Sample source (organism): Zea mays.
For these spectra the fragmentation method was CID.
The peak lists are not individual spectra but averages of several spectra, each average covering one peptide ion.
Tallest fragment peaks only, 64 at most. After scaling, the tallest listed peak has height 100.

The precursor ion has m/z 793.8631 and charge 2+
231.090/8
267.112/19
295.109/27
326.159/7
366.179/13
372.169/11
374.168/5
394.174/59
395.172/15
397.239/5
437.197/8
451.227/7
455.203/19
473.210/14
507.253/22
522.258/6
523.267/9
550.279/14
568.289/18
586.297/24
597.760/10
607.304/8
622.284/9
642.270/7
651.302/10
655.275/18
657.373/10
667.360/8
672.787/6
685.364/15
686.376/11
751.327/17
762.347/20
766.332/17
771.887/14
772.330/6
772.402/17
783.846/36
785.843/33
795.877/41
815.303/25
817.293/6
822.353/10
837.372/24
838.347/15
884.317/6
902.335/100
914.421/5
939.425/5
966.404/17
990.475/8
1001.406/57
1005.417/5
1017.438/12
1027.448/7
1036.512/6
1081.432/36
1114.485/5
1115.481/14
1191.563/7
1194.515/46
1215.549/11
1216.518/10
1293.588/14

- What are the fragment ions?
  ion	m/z
y3	451.23
y5	655.28
y6	815.30
y7	902.34
y8	1001.41
y9	1114.49
y11²⁺	672.79
b3	372.17
b4	473.21
b5	586.30
b6	685.36
b7	772.40
y7-CH4SO	838.35
y7-H2O	884.32
b4-H2O	455.20
b5-H2O	568.29
b6-H2O	667.36
b8-H2O	914.42
a6	657.37
b6 isotope	686.38

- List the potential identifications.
  ELETLVSC(+57.02)GM(+15.99)FER, probability 99%

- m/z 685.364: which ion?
  Peak at m/z 685.364, assigned b6: the first 6 residues (ELETLV), charge 1+.

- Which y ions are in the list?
  y3, y5, y6, y7, y8, y9 and y11.